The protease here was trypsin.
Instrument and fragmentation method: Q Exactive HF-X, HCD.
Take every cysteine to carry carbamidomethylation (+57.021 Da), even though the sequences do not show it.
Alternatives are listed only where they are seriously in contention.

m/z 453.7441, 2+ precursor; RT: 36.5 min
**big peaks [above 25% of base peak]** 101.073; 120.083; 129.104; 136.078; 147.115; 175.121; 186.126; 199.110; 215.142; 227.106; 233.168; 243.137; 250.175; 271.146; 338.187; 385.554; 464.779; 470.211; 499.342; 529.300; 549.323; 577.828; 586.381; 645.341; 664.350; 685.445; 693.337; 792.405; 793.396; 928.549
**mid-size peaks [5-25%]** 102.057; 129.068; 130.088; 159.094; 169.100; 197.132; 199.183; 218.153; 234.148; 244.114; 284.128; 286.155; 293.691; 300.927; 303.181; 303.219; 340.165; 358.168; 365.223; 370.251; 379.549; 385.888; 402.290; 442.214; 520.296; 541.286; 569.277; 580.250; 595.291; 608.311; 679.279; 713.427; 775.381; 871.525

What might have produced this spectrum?
LEDFVQR, probability 98%

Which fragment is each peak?
101.073  immonium Q
102.057  immonium E
120.083  immonium F
175.121  y1
215.142  a2
243.137  b2
286.155  y2-NH3
303.181  y2
358.168  b3
549.323  y4
664.350  y5
775.381  y6-H2O
793.396  y6

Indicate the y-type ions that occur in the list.
y1, y2, y4, y5 and y6.

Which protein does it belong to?
ABC transporter ATP-binding protein (CNY62_02695, A0A1D2L7Y9, Brochothrix thermosphacta), residues 276 to 282.

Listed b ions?
b2 and b3.